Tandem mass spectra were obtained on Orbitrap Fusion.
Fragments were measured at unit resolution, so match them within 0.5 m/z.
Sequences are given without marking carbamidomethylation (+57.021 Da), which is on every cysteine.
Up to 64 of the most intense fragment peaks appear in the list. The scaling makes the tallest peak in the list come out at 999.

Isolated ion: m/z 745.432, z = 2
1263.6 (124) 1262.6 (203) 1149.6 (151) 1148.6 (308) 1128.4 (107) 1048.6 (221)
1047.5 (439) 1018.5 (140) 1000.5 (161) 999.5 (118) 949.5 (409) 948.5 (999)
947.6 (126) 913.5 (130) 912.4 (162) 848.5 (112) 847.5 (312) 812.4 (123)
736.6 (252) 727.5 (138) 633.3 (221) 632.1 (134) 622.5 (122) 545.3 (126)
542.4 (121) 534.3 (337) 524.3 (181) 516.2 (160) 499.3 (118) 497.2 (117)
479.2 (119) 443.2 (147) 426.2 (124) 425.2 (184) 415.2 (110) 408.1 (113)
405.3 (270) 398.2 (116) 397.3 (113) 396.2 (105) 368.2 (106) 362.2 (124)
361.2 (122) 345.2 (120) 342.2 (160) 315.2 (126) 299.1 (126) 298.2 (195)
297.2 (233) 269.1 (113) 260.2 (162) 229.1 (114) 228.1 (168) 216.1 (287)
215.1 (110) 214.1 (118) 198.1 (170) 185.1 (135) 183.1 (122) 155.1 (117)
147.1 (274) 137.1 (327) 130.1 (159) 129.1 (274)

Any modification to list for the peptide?
Yes, as follows: a heavy SILAC label on K13 and a heavy SILAC label on K14.

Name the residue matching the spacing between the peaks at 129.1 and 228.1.
Difference 99.0, in line with valine (V) (residue mass 99.1).

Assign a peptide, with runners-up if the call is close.
#1 AGVNTVTTLVENK(+8.01)K(+8.01) (prob. 0.99)

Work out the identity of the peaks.
129.1  b2+
137.1  y1-H2O+
155.1  y1+
228.1  b3+
342.2  b4+
405.3  y3+
415.2  a5+
425.2  b5-H2O+
443.2  b5+
516.2  y4-H2O+
524.3  b6-H2O+
534.3  y4+
542.4  b6+
632.1  y11++
633.3  y5+
736.6  precursor-H2O++
847.5  y7+
848.5  y7+ iso1
948.5  y8+
949.5  y8+ iso1
1047.5  y9+
1048.6  y9+ iso1
1148.6  y10+
1149.6  y10+ iso1
1262.6  y11+
1263.6  y11+ iso1

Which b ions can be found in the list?
b2, b3, b4, b5 and b6.

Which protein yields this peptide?
Large ribosomal subunit protein eL8 (RPL7A, P62424), residues 138 to 151.

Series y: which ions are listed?
y1, y3, y4, y5, y7, y8, y9, y10 and y11.

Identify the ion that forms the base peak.
Assignment for m/z 948.5: y8+, i.e. the last 8 residues (TTLVENKK), charge 1+.